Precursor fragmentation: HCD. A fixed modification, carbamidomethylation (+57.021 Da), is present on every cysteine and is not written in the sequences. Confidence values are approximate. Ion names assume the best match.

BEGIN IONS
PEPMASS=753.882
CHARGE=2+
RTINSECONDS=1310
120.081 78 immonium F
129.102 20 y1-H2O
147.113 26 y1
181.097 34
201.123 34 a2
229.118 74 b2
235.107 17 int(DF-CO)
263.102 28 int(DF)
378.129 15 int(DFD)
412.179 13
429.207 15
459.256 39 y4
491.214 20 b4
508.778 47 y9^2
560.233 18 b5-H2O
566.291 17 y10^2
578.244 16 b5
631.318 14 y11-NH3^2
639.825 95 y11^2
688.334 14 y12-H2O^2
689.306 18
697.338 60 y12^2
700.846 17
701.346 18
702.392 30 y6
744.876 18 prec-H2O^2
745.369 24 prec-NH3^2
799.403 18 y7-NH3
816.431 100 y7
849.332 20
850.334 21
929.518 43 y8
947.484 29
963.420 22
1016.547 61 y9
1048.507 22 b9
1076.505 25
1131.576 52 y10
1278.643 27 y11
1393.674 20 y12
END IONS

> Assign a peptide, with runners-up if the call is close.
IDFDSINSRPSQK 0.99

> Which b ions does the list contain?
b2, b4, b5 and b9.

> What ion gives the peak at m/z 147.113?
That peak, m/z 147.113, is y1: the last residue (K), charge 1+.

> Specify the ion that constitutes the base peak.
The identity of the m/z 816.431 peak is y7: the last 7 residues (NSRPSQK), charge 1+.

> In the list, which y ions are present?
y1, y4, y6, y7, y8, y9, y10, y11 and y12.